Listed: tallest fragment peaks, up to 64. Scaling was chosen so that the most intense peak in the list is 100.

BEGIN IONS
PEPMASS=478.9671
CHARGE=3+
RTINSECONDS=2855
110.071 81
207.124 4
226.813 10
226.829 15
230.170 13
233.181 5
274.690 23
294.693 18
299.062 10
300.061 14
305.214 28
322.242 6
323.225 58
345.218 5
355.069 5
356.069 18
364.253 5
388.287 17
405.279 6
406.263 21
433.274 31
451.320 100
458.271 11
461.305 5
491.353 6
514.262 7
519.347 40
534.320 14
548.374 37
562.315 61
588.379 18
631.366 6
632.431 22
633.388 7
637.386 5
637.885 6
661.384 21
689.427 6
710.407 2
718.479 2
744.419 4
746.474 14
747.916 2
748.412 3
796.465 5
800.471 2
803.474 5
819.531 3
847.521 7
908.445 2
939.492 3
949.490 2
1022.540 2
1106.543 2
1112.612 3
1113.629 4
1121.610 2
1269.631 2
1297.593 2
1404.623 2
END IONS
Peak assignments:
  451.32 y1 +K[+304.2071]
  588.38 y2 +H
  294.69 y2^2
  689.43 y3 +T
  345.22 y3^2
  803.47 y4 +N
  406.26 b1 +[+304.2071]-T
  519.35 b2 +L
  632.43 b3 +I
  746.47 b4 +N
  847.52 b5 +T
  491.35 a2
  718.48 a4
  819.53 a5
  110.07 H immonium
  305.21 cleaved tag
First choice: [+304.2071]-TLINTHK[+304.2071]
Chance of being right: 0.99
Modifications: a TMTpro tag on the N-terminus and a TMTpro tag on K7; Mass error: -3.9 ppm; Cleavages seen: 6 of 6; Precursor neutral mass: 1433.879 Da

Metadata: The peptides come from proteins digested with trypsin. Measured on Orbitrap Fusion Lumos.